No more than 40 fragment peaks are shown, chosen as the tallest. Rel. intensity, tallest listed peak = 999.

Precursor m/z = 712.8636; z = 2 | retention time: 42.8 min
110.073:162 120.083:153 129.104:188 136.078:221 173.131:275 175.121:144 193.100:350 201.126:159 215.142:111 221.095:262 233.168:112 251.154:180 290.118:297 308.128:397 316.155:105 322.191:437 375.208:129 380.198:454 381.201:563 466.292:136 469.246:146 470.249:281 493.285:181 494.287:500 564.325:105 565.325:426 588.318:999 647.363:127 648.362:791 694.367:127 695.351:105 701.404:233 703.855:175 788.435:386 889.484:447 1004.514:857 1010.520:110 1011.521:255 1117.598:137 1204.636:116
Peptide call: GYSIDTSLPNTTR
Probability: 0.99
Modified residues: none
Molecular formula: C60H97N17O23
Calculated mass: 1423.6943 Da
Error: +12.9 ppm
Backbone bonds with an ion: 8 of 12
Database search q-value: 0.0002
Explained peaks:
- 175.121: y1 +R
- 588.318: y5
- 701.404: y6 +L
- 788.435: y7 +S
- 889.484: y8 +T
- 1004.514: y9 +D
- 1117.598: y10 +I
- 1204.636: y11 +S
- 221.095: b2 +GY
- 308.128: b3 +S
- 290.118: b3-H2O
- 193.100: a2
- 703.855: prec-H2O++
- 173.131: internal-SI-CO
- 201.126: internal-SI
- 316.155: internal-SID
- 136.078: Imm-Y

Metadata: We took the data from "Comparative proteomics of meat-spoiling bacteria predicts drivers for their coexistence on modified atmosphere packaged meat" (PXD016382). Sample conditions: material: bacterial cells; medium: meat simulation medium; time: exponential growth phase. Digestion protease: trypsin. Spectra were recorded on Q Exactive HF-X using HCD fragmentation.